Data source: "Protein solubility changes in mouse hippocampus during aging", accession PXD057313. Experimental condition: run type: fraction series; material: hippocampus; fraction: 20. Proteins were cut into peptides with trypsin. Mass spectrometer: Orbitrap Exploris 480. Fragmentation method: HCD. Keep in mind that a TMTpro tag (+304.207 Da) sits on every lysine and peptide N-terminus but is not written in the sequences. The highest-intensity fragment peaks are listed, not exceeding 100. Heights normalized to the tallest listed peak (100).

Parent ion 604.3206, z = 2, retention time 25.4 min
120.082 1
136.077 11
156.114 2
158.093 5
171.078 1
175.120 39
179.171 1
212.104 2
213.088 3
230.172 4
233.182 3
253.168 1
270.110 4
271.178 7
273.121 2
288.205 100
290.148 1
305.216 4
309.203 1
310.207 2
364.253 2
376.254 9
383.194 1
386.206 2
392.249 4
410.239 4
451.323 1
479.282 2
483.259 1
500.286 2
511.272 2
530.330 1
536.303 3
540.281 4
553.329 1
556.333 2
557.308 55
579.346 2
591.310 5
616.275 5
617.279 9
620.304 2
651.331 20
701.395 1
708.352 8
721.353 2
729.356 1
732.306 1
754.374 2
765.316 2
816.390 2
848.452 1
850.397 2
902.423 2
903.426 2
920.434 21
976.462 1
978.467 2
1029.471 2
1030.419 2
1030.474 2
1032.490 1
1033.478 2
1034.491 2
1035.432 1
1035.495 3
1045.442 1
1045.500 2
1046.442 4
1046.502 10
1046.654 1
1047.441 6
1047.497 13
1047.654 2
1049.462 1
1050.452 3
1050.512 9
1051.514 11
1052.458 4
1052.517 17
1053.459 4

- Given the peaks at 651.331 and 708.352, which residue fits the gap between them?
  The step is 57.021; glycine (G) has residue mass 57.021 and matches it.

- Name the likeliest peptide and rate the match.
  SSGDGPDLR
Chance of being right: 99%

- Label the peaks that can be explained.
  158.093  y1-NH3
175.120  y1
213.088  int(PD)
270.110  int(DGP)
271.178  y2-NH3
288.205  y2
305.216  tag ion
364.253  a1
383.194  int(GPDL)
386.206  y3-NH3
392.249  b1
479.282  b2
483.259  y4-NH3
500.286  y4
536.303  b3
540.281  y5-NH3
557.308  y5
651.331  b4
708.352  b5
729.356  y7
816.390  y8
902.423  b7-H2O
920.434  b7

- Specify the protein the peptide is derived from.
  Nitric oxide synthase 1 (Nos1, Q9Z0J4), residues 857 to 865.